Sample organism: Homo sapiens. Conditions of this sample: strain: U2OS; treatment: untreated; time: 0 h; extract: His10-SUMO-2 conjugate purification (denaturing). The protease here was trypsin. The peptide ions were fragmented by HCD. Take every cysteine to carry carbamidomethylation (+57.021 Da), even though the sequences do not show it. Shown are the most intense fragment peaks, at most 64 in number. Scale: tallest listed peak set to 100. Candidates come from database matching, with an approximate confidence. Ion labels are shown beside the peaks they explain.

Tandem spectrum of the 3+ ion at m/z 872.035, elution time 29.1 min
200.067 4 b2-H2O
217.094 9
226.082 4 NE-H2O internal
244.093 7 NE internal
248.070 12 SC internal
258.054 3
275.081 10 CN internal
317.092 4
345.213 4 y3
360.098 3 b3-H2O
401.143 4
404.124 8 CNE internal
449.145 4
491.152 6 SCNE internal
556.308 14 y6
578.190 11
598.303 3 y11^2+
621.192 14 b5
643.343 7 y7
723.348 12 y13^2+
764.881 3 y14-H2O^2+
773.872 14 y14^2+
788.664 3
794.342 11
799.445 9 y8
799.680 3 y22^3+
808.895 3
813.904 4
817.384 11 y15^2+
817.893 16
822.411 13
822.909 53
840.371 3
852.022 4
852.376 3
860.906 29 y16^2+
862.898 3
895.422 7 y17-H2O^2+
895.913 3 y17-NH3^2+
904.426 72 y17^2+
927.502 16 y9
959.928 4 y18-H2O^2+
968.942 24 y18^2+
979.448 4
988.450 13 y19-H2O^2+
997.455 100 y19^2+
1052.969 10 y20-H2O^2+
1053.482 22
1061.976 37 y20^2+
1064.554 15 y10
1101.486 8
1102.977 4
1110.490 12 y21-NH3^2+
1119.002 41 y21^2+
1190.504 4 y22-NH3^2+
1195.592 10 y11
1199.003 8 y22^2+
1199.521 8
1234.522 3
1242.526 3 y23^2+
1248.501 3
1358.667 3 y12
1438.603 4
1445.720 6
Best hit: [Carbamyl]-SSCNEGESSSTSYMHQRSPGGPTK 0.99
Calculated monoisotopic mass: 2613.0820 Da
Matched intensity: 72%
Cleavages seen: 19 of 23
Source protein: MAX gene-associated protein (MGA, Q8IWI9)
Species: Homo sapiens
Precursor neutral mass: 2613.083 Da
Residues whose order the peaks leave open: P19-G21, P22-K24